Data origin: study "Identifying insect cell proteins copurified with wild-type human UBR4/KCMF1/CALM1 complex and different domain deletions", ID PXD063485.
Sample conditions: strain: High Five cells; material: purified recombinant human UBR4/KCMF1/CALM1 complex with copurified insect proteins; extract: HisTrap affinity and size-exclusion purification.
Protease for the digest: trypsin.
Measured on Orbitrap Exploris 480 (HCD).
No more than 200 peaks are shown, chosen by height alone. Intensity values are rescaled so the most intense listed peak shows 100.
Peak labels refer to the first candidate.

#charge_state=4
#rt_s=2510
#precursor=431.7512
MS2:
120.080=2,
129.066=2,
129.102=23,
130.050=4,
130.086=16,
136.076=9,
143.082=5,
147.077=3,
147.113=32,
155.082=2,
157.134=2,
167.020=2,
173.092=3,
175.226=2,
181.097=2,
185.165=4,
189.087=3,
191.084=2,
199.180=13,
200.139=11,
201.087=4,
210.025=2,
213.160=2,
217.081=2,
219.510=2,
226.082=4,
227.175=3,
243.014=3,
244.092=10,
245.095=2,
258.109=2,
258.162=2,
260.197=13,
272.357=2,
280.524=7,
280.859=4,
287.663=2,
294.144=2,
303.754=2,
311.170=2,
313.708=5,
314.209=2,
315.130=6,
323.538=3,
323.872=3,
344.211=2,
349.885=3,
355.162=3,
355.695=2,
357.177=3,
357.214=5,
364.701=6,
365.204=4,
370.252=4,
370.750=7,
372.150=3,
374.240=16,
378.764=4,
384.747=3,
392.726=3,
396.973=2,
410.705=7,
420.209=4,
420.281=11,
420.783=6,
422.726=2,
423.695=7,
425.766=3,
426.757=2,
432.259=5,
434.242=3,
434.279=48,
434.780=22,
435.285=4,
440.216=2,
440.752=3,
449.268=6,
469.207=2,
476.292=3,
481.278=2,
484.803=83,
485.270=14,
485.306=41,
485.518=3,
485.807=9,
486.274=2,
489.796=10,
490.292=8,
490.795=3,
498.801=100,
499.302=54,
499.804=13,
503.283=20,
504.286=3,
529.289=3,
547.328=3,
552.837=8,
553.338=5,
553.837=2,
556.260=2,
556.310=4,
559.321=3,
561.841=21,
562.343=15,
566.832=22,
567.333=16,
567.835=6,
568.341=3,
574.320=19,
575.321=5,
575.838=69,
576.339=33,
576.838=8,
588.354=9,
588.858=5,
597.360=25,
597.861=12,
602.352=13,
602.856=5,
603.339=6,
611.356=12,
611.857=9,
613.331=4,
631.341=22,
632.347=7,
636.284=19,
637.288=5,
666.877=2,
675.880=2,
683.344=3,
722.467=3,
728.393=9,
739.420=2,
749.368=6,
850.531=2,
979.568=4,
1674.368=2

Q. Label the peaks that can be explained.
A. 147.113 y1; 260.197 y2; 374.240 y3; 503.283 y4; 574.320 y5; 287.663 y5^2; 631.341 y6; 728.393 y7; 364.701 y7^2; 213.160 b2; 313.708 b5^2; 370.252 b6^2; 434.279 b7^2; 498.801 b8^2; 547.328 b9^2; 575.838 b10^2; 611.356 b11^2; 675.880 b12^2; 129.102 y1-H2O; 130.086 y1-NH3; 357.214 y3-NH3; 485.270 y4-H2O; 556.310 y5-H2O; 613.331 y6-H2O; 355.695 y7-H2O^2; 722.467 b6-NH3; 850.531 b7-NH3; 425.766 b7-NH3^2; 979.568 b8-NH3; 489.796 b8-H2O^2; 566.832 b10-H2O^2; 602.352 b11-H2O^2; 666.877 b12-H2O^2; 185.165 a2; 129.066 internal-GA; 155.082 internal-PG; 173.092 internal-AE-CO; 201.087 internal-AE; 226.082 internal-EN-H2O; 244.092 internal-EN; 258.109 internal-QE; 315.130 internal-AEN; 355.162 internal-QEP; 357.177 internal-ENI; 372.150 internal-GAEN; 469.207 internal-PGAEN; 499.302 internal-TRLQ; 245.095 internal-EN+i; 314.209 b5^2+i; 365.204 y7^2+i; 434.780 b7^2+i; 435.285 b7^2+2i; 504.286 y4+i; 567.333 b10-H2O^2+i; 567.835 b10-H2O^2+2i; 568.341 b10-H2O^2+3i; 575.321 y5+i; 576.339 b10^2+i; 576.838 b10^2+2i; 602.856 b11-H2O^2+i; 611.857 b11^2+i; 632.347 y6+i

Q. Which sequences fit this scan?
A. VIRTRLQEPGAENIK
P(correct): 99%

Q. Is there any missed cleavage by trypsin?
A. 2, C-terminal to R3 and R5.